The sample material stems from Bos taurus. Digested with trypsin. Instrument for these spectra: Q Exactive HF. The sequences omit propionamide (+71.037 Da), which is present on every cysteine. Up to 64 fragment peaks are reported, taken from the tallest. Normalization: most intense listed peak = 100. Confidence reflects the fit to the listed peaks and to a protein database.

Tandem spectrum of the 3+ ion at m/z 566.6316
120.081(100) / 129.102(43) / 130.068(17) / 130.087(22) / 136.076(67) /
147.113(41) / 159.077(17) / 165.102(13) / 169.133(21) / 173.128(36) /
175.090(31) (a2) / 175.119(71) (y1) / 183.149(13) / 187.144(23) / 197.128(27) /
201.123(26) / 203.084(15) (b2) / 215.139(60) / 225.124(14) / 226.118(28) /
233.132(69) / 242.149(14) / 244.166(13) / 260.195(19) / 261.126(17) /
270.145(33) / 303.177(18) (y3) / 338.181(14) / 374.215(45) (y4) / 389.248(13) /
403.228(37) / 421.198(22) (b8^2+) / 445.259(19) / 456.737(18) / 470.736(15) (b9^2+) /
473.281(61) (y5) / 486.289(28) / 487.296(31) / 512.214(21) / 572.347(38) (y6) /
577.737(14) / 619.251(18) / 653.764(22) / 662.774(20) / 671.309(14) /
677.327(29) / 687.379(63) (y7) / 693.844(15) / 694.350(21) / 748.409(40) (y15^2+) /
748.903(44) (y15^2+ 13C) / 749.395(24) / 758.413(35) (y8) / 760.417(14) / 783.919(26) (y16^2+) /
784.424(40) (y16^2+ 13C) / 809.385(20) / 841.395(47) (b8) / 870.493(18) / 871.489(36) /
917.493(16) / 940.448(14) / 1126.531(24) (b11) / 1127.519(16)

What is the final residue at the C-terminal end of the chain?
Residue: arginine (R).

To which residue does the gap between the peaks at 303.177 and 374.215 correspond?
It works out to 71.038, which fits alanine (A) (residue mass 71.037).

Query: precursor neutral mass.
1696.873 Da, which is the difference m/z − 1.00728 multiplied by 3.

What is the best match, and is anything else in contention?
MAGVRPDNVADVVAGAR, probability 99%

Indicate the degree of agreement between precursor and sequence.
Theoretical m/z 566.6299; mass error +3.0 ppm.

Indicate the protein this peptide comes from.
Kelch repeat and BTB domain containing 11 (KBTBD11, E1BF13), residues 209 to 225.